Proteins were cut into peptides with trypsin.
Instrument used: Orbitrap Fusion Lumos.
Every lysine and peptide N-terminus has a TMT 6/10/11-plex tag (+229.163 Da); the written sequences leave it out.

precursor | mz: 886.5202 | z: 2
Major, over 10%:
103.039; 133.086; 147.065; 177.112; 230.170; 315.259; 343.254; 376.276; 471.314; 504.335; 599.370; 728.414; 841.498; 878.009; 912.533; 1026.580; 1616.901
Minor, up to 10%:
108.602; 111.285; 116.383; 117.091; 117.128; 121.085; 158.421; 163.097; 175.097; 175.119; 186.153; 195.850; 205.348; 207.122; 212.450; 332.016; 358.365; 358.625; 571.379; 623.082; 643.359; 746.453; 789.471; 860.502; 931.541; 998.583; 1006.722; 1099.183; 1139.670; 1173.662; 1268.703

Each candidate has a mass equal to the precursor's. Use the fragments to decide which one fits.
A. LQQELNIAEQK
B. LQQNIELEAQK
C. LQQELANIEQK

Chosen: C (LQQELANIEQK). The counts of b and y ions that match are 11 for A, 7 for B and 15 for C.

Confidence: 0.99
Fragment assignments:
tag ion 230.170
a1 315.259
b1 343.254
y1 376.276
b2 471.314
y2 504.335
a3 571.379
b3 599.370
b4 728.414
y4 746.453
b5 841.498
y5 860.502
parent-NH3++ 878.009
b6 912.533
y6 931.541
a7 998.583
b7 1026.580
b8 1139.670
y8 1173.662
b9 1268.703